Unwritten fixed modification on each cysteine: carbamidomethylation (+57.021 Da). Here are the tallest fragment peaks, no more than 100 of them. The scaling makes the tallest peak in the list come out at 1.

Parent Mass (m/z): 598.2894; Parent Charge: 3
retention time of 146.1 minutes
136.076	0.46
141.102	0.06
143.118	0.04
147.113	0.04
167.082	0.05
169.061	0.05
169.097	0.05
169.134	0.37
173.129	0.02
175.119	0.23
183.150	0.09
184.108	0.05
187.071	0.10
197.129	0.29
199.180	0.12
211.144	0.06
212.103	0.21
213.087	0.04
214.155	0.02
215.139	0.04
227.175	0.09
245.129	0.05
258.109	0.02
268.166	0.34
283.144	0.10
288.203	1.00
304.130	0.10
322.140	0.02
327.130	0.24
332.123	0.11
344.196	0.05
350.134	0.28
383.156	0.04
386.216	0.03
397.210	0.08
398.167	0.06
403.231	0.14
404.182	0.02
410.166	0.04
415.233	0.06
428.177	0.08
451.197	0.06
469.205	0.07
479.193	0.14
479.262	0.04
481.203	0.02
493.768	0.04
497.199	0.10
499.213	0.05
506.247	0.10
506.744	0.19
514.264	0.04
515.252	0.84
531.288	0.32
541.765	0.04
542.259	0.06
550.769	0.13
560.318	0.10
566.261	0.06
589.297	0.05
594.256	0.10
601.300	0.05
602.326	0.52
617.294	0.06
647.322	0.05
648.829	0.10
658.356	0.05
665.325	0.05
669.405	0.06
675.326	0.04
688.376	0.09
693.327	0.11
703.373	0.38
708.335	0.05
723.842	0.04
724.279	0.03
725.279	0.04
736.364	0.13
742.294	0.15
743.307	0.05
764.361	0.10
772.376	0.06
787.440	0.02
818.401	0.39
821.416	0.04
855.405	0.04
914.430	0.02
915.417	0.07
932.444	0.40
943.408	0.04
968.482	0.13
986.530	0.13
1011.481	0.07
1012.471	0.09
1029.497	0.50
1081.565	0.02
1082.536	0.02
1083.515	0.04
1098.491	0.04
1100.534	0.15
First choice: EGYFPVAPNDTAQDIR, very strong
Modifications: none
Theoretical neutral mass: 1791.8428 Da
Error: +2.0 ppm
Matched intensity: 79%
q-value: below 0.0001
Order not shown by the fragments: E1-G2
Marked peaks:
immonium Y 136.08
int. AP-CO 141.10
b2-H2O+ 169.06
int. AP 169.10
int. PV-CO 169.13
y1+ 175.12
int. PN-CO 184.11
b2+ 187.07
int. PV 197.13
int. PN 212.10
int. FP 245.13
int. PVA 268.17
y2+ 288.20
a3+ 322.14
int. PND 327.13
b3-H2O+ 332.12
int. FPV 344.20
b3+ 350.13
int. APND 398.17
y3+ 403.23
int. FPVA 415.23
int. PNDT 428.18
a4+ 469.21
b4-H2O+ 479.19
int. PVAPN 479.26
b4+ 497.20
int. PNDTA 499.21
y9-H2O++ 506.25
y9-NH3++ 506.74
y4-NH3+ 514.26
y9++ 515.25
y4+ 531.29
y10-H2O++ 541.77
y10-NH3++ 542.26
y10++ 550.77
a5+ 566.26
b5+ 594.26
y5+ 602.33
y12++ 648.83
a6+ 665.33
b6+ 693.33
y6+ 703.37
a7+ 736.36
b7+ 764.36
y7+ 818.40
y8-H2O+ 914.43
y8-NH3+ 915.42
y8+ 932.44
y9-H2O+ 1011.48
y9-NH3+ 1012.47
y9+ 1029.50
y10-NH3+ 1083.52
y10+ 1100.53

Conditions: Sample details: organism: Synechococcus; treatment: cyanophage infection. Protein cleavage by trypsin. Spectra from Q Exactive, fragmentation method HCD.